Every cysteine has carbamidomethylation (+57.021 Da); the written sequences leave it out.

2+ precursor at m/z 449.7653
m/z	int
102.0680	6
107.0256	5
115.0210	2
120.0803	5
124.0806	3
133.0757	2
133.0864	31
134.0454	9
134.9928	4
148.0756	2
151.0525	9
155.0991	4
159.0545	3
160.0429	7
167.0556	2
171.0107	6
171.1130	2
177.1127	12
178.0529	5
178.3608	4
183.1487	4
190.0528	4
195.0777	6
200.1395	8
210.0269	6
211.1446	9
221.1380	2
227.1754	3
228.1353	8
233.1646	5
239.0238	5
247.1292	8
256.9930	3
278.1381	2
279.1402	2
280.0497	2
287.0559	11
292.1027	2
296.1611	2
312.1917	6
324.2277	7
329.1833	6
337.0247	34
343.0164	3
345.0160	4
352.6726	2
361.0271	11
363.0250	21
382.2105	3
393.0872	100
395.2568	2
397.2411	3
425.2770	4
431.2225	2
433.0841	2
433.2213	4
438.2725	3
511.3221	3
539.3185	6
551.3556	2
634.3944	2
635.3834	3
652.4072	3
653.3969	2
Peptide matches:
* NITPLLLD (prob. 70%)
Identified fragments: 134.0454 = y1 | 200.1395 = a2 | 228.1353 = b2 | 247.1292 = y2 | 329.1833 = b3 | 511.3221 = a5 | 539.3185 = b5 | 634.3944 = b6-H2O | 635.3834 = b6-NH3 | 652.4072 = b6

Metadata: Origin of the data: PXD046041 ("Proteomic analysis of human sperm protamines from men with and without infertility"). Origin (species): Homo sapiens. The sample: material: sperm; extract: acid-extracted protamines, gel bands of protamine 1 and 2. The digestion used trypsin. The peptides were measured on Orbitrap Fusion Lumos.